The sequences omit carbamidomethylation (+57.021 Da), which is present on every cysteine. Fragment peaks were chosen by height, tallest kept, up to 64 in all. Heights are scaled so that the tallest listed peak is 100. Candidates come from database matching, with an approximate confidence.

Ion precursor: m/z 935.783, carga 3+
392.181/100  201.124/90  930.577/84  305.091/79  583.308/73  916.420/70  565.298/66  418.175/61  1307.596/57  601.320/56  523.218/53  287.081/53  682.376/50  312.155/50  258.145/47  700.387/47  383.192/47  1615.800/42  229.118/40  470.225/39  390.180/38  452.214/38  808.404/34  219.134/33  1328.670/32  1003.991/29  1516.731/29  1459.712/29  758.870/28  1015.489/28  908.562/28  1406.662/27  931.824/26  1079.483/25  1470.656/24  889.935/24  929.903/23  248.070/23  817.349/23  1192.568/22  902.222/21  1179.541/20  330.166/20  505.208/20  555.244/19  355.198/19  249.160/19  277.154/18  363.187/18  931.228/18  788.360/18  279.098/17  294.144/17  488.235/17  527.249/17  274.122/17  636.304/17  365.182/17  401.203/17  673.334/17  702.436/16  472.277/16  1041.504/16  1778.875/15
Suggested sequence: EVTASLVGADAGKEMGVYLDYICSGLS
Posterior probability: 99%
Other possibilities: nothing close
PTMs: only the fixed ones; Molecular formula: C121H193N29O43S2; Theoretical neutral mass: 2804.3248 Da; Intensity explained: 64%
What each peak is: y2 +LS = 219.134, y4 +SG = 363.187, y5 +C = 523.218, y6 +I = 636.304, b2 +EV = 229.118, b3 +T = 330.166, b4 +A = 401.203, b5 +S = 488.235, b6 +L = 601.320, b7 +V = 700.387, b14 = 1328.670, b15 +M = 1459.712, b16 +G = 1516.731, b16^2 = 758.870, b17 +V = 1615.800, b17^2 = 808.404, b18 +Y = 1778.875, b18^2 = 889.935, b20^2 +LD = 1003.991, y3-18 = 258.145, y5-18 = 505.208, b3-18 = 312.155, b4-18 = 383.192, b5-18 = 470.225, b6-18 = 583.308, b7-18 = 682.376, a2 = 201.124, internal CS = 248.070, internal YL-28 = 249.160, internal IC = 274.122, internal YL = 277.154, internal DY = 279.098, internal CSG-18 = 287.081, internal CSG = 305.091, internal YLD = 392.181, internal ICSG = 418.175, internal YLDY = 555.244

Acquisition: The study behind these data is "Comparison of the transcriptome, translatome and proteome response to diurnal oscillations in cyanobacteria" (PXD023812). Material from Synechocystis sp. PCC 6803 substr. GT-I was analysed. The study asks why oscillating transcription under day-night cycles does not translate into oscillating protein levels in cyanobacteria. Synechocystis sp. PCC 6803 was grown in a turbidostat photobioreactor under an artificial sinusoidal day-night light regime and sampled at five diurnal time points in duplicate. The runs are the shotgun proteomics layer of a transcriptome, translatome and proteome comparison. The sample: strain: PCC 6803 substrain GT-I; material: cells; medium: BG-11; setting: turbidostat photobioreactor, artificial day-night light regime, 7% CO2. The proteins had been digested by trypsin. Peptides were fragmented with HCD and the spectra were recorded on Q Exactive HF.